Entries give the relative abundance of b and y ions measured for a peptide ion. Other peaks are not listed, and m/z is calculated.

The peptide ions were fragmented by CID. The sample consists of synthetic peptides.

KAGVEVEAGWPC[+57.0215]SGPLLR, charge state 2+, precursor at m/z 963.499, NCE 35
* 288.203=22 y2
* 356.229=22 b4
* 401.287=80 y3
* 421.224=12 b9 2+
* 485.272=56 b5
* 498.340=49 y4
* 514.264=45 b10 2+
* 543.282=22 y9 2+
* 555.361=65 y5
* 571.792=22 y10 2+
* 584.340=63 b6
* 607.311=30 y11 2+
* 642.393=54 y6
* 686.322=29 b13 2+
* 713.383=101 b7
* 714.832=79 b14 2+
* 721.366=30 y13 2+
* 763.359=10 b15 2+
* 784.420=101 b8
* 802.424=42 y7
* 835.422=76 y15 2+
* 841.441=650 b9
* 863.933=285 y16 2+
* 876.443=29 b17 2+
* 899.451=1000 y17 2+
* 899.477=1000 y8
* 1027.521=419 b10
* 1085.556=144 y9
* 1124.573=14 b11
* 1142.578=329 y10
* 1213.615=293 y11
* 1284.604=42 b12
* 1342.657=195 y12
* 1371.636=36 b13
* 1428.658=29 b14
* 1441.726=150 y13
* 1525.710=2 b15
* 1570.768=65 y14
* 1638.794=16 b16
* 1669.837=13 y15
* 1726.858=29 y16
* 1751.879=69 b17
* 1797.895=9 y17

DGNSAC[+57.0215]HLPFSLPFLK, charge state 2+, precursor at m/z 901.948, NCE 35
* 260.197=14 y2
* 374.131=1 b4
* 407.265=19 y3
* 428.174=9 b8 2+
* 445.168=19 b5
* 474.781=1 y8 2+
* 476.701=5 b9 2+
* 504.318=420 y4
* 531.323=5 y9 2+
* 550.235=7 b10 2+
* 593.751=4 b11 2+
* 605.198=20 b6
* 617.402=56 y5
* 650.293=5 b12 2+
* 679.868=53 y11 2+
* 698.819=20 b13 2+
* 704.434=81 y6
* 715.387=37 y12 2+
* 742.257=168 b7
* 758.903=78 y13 2+
* 772.354=28 b14 2+
* 815.924=24 y14 2+
* 828.896=48 b15 2+
* 844.435=653 y15 2+
* 851.503=30 y7
* 855.341=707 b8
* 948.555=1000 y8
* 952.394=17 b9
* 1061.639=229 y9
* 1099.463=89 b10
* 1186.495=37 b11
* 1198.698=169 y10
* 1299.579=308 b12
* 1358.729=117 y11
* 1396.631=13 b13
* 1429.766=28 y12
* 1516.798=4 y13
* 1543.700=49 b14
* 1656.784=56 b15

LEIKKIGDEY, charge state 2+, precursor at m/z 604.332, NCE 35
* 182.081=28 y1
* 243.134=261 b2
* 311.124=36 y2
* 356.218=41 b3
* 362.679=1 y6 2+
* 363.250=1 b6 2+
* 426.151=2 y3
* 426.727=33 y7 2+
* 449.274=52 b8 2+
* 483.172=1000 y4
* 483.269=1000 y8 2+
* 484.313=16 b4
* 513.795=215 b9 2+
* 547.790=126 y9 2+
* 596.256=166 y5
* 612.408=22 b5
* 724.351=312 y6
* 725.492=174 b6
* 782.513=26 b7
* 852.446=334 y7
* 897.540=142 b8
* 965.530=320 y8
* 1026.583=32 b9
* 1094.573=8 y9

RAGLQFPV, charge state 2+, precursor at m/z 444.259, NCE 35
* 215.139=651 y2
* 228.146=10 b2
* 263.658=2 b5 2+
* 285.167=2 b3
* 337.193=52 b6 2+
* 362.207=256 y3
* 385.719=361 b7 2+
* 398.251=33 b4
* 490.266=13 y4
* 526.310=266 b5
* 603.350=2 y5
* 660.372=8 y6
* 673.378=1000 b6
* 731.409=7 y7
* 770.431=40 b7

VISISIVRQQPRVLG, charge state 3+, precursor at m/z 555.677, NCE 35
* 189.123=2 y2
* 213.160=56 b2
* 271.176=2 y5 2+
* 288.192=2 y3
* 300.192=8 b3
* 335.206=1 y6 2+
* 399.235=4 y7 2+
* 413.276=18 b4
* 434.784=9 b8 2+
* 444.293=9 y4
* 477.286=27 y8 2+
* 500.308=14 b5
* 526.820=75 y9 2+
* 541.346=36 y5
* 583.362=43 y10 2+
* 611.369=3 b11 2+
* 613.392=8 b6
* 626.878=152 y11 2+
* 669.404=6 y6
* 683.420=60 y12 2+
* 689.420=20 b12 2+
* 712.460=8 b7
* 726.936=1000 y13 2+
* 783.478=34 y14 2+
* 795.496=12 b14 2+
* 797.463=9 y7
* 868.561=5 b8
* 953.564=1 y8
* 996.620=2 b9
* 1052.632=1 y9
* 1124.679=1 b10